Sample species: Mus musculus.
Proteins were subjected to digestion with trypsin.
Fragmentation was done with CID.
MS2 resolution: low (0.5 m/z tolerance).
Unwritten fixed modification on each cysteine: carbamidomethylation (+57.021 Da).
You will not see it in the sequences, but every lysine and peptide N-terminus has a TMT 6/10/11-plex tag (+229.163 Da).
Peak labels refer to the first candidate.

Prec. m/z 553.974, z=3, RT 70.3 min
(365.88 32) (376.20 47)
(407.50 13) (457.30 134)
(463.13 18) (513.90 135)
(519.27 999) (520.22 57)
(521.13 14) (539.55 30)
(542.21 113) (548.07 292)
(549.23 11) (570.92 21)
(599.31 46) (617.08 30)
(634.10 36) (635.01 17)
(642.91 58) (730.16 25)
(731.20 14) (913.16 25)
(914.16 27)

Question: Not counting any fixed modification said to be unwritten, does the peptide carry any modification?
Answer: No.

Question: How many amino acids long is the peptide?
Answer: 11 amino acid residues.

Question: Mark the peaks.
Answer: y1 at 376.20, b6++ at 457.30, y2 at 463.13, b7++ at 513.90, p-H2O+++ at 548.07, b8++ at 570.92, b9++ at 599.31, b10++ at 642.91, b6 at 913.16

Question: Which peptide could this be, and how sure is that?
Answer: SGNYYVLNGSK
Est. probability: 99%

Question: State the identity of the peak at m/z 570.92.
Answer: m/z 570.92 is due to b8++, that is, the first 8 residues (SGNYYVLN), charge 2+.

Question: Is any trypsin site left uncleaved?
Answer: Missed sites: 0.